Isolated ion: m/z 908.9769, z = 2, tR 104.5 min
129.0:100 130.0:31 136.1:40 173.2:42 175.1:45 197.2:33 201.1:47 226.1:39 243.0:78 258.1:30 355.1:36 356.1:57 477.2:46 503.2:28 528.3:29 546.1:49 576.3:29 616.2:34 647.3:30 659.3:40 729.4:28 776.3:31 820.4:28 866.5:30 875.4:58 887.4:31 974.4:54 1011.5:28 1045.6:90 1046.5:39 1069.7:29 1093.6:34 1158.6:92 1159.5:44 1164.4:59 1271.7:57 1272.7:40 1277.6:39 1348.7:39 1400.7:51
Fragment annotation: 477.2 is y4, 576.3 is y5, 647.3 is y6, 776.3 is y7, 875.4 is y8, 974.4 is y9, 1045.6 is y10, 1158.6 is y11, 1271.7 is y12, 1400.7 is y13, 546.1 is b4, 659.3 is b5, 129.0 is y1-H2O, 528.3 is b4-H2O, 1046.5 is y10 isotope, 1159.5 is y11 isotope, 1272.7 is y12 isotope
Ranking:
#1 MNK[+43.0058]EILAVVEAVSNEK - toss-up, 60%
#2 [+43.0058]-MNKEILAVVEAVSNEK - long shot, 30%
Precursor neutral mass: 1815.939 Da

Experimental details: Protease used: trypsin. Tandem mass spectra were obtained on Orbitrap Fusion by means of HCD fragmentation. Fragment tolerance: 0.5 m/z.